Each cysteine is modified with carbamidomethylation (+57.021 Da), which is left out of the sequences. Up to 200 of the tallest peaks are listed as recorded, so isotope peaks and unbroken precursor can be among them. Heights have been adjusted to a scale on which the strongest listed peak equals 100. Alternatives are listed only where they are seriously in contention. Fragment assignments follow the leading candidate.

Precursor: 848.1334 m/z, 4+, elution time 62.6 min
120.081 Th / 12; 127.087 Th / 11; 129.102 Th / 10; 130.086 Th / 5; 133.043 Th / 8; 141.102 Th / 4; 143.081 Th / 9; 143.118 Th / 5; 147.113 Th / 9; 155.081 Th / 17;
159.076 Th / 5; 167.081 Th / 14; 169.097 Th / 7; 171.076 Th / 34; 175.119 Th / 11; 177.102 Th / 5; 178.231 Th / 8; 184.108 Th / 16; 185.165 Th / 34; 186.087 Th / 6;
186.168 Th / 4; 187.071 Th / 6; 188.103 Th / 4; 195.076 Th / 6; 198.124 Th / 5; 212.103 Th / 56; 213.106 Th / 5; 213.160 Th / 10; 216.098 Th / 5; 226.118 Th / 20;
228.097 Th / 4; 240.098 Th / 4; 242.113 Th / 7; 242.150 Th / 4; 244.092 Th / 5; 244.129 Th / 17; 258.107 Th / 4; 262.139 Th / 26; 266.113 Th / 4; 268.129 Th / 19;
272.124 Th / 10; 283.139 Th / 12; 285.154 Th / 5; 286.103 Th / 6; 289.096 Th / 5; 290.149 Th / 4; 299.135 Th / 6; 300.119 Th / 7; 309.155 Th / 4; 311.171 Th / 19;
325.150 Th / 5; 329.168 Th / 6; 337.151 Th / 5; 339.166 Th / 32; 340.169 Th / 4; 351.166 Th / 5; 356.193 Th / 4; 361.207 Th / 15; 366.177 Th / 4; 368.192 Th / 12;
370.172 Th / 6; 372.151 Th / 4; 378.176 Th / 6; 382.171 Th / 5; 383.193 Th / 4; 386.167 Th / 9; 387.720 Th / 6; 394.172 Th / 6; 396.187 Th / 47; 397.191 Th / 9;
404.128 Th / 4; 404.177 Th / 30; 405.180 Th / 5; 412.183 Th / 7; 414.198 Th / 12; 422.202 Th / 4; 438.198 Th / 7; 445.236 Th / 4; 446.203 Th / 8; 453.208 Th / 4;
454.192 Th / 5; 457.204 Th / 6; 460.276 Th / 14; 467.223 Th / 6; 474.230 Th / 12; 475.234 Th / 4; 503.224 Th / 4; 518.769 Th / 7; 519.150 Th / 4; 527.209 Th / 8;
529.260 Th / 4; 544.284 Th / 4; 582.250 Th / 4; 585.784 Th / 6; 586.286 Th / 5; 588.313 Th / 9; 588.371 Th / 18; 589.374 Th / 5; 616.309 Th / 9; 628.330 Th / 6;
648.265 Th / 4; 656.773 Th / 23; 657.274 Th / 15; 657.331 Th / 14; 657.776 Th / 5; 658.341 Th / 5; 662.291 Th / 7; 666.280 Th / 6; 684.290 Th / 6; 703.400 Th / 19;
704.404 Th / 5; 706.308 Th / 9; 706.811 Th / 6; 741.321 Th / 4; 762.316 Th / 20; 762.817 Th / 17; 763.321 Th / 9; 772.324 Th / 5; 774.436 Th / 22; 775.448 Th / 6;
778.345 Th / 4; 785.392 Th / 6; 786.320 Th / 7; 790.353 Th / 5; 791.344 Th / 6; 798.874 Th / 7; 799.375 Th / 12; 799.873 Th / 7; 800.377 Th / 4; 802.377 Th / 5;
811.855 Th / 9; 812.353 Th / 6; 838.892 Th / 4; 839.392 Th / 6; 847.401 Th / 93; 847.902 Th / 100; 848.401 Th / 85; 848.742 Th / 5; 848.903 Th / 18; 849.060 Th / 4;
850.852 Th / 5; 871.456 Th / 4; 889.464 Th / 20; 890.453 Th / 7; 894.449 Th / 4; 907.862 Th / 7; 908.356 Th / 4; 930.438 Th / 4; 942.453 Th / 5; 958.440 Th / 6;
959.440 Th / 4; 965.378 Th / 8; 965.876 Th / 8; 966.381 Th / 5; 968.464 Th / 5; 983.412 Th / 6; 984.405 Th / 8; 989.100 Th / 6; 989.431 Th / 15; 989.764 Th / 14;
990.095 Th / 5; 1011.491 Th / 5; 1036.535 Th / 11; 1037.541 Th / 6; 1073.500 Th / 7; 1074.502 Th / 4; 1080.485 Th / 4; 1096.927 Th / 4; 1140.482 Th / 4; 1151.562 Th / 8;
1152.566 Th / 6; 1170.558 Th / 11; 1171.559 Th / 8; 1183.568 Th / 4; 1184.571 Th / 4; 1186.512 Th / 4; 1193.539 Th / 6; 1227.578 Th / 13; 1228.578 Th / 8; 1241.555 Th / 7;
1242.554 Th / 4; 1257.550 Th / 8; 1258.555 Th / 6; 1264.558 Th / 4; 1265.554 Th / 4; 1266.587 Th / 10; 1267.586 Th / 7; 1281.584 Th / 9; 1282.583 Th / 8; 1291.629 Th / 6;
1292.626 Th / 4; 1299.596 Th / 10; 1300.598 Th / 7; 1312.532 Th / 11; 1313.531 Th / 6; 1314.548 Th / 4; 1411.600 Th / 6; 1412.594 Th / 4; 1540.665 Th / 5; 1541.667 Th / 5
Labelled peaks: {"147.113": "y_1 +K", "262.139": "y_2 +D", "361.207": "y_3 +V", "460.276": "y_4 +V", "588.371": "y_5 +K", "703.400": "y_6 +D", "774.436": "y_7 +A", "387.720": "y_7^2", "889.464": "y_8 +D", "445.236": "y_8^2", "1036.535": "y_9 +F", "518.769": "y_9^2", "1151.562": "y_10 +D", "1266.587": "y_11 +D", "989.100": "y_27^3", "213.160": "b_2 +LV", "129.102": "y_1-H2O", "130.086": "y_1-NH3", "244.129": "y_2-H2O", "871.456": "y_8-H2O", "802.377": "b_16-NH3^2", "989.431": "b_19-NH3^2", "185.165": "a_2", "272.124": "internal DGV", "283.139": "internal PGQ", "309.155": "internal PNP", "311.171": "internal VPN", "366.177": "internal PNPG", "412.183": "internal PGQE", "519.150": "internal CQDD", "527.209": "internal PGQED", "120.081": "imm. F", "133.043": "imm. C(cam)", "186.168": "a_2 isotope", "589.374": "y_5 isotope", "704.404": "y_6 isotope", "1037.541": "y_9 isotope", "1152.566": "y_10 isotope", "1267.586": "y_11 isotope"}
Best candidate: LVPNPGQEDADRDGVGDVCQDDFDADKVVDK as its M+1 isotope (0.60); LVPN[+0.9840]PGQEDADRDGVGDVCQDDFDADKVVDK (0.15); LVPNPGQ[+0.9840]EDADRDGVGDVCQDDFDADKVVDK (0.05); LVPNPGQEDADRDGVGDVCQ[+0.9840]DDFDADKVVDK (0.05)
From protein: Cartilage oligomeric matrix protein (COMP, P49747); Residues: 486-516

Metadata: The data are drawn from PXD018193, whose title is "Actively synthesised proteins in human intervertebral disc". The sample originates from Homo sapiens. Sample details: material: annulus fibrosus; treatment: ex vivo explant culture with heavy arginine and lysine in hypoxia (1% oxygen); time: 7 days; medium: arginine- and lysine-free alpha-MEM with 10% dialysed FBS, Arg6 and Lys4. The peptides result from digestion with trypsin. For these measurements the instrument was Orbitrap Fusion Lumos and fragmentation was done by HCD.